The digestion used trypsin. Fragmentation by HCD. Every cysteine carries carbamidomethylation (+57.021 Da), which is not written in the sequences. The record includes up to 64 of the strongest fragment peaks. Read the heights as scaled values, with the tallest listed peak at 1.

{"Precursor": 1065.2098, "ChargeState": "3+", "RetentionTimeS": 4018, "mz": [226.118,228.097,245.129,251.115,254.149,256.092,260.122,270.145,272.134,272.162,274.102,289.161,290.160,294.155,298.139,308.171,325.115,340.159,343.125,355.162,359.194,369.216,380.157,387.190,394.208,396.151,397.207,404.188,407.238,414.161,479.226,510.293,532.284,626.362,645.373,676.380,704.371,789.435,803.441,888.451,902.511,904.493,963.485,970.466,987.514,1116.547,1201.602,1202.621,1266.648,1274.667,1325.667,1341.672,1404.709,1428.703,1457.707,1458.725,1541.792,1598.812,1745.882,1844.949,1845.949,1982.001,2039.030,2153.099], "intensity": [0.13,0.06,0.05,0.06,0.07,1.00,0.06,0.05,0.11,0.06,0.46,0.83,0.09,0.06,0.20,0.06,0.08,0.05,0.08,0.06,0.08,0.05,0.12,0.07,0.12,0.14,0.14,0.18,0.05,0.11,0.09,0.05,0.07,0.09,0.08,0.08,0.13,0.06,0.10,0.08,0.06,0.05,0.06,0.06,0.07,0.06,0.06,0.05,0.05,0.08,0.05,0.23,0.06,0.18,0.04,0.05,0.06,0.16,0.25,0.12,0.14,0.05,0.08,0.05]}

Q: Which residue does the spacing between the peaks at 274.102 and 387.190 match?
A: Observed difference: 113.088. Matching residue: leucine or isoleucine (L/I). Residue mass: 113.084.

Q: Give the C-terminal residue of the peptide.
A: Arginine (R).

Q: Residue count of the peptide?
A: A total of 30 residues.

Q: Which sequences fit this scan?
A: {"DSAISATPAEVLGHVFGLSPQEVNELKN(+0.98)NR": 0.98}

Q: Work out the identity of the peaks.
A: 289.161 (y2 +NR), 404.188 (y3 +N(+0.98)), 532.284 (y4 +K), 645.373 (y5 +L), 888.451 (y7 +NE), 987.514 (y8 +V), 1341.672 (y11 +PQE), 1428.703 (y12 +S), 1541.792 (y13 +L), 1598.812 (y14 +G), 1745.882 (y15 +F), 1844.949 (y16 +V), 1982.001 (y17 +H), 2039.030 (y18 +G), 1274.667 (y23++), 274.102 (b3 +DSA), 387.190 (b4 +I), 272.134 (y2-NH3), 256.092 (b3-H2O), 1201.602 (b24-H2O++), 359.194 (a4), 226.118 (PQ internal), 254.149 (SAI-H2O internal), 260.122 (SAT internal), 270.145 (ATP internal), 272.162 (SAI internal), 294.155 (GHV internal), 298.139 (PAE internal), 308.171 (LGH internal), 355.162 (PQE internal), 397.207 (PAEV internal), 407.238 (VLGH internal), 510.293 (PAEVL internal), 1845.949 (y16 isotope)

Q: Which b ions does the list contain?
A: b3 and b4.

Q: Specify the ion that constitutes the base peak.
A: The ion observed at m/z 256.092 is b3-H2O. It represents the first 3 residues (DSA), charge 1+ after loss of water.

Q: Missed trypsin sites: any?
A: Uncut after K27; total 1.

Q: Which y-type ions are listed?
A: y2, y3, y4, y5, y7, y8, y11, y12, y13, y14, y15, y16, y17, y18 and y23.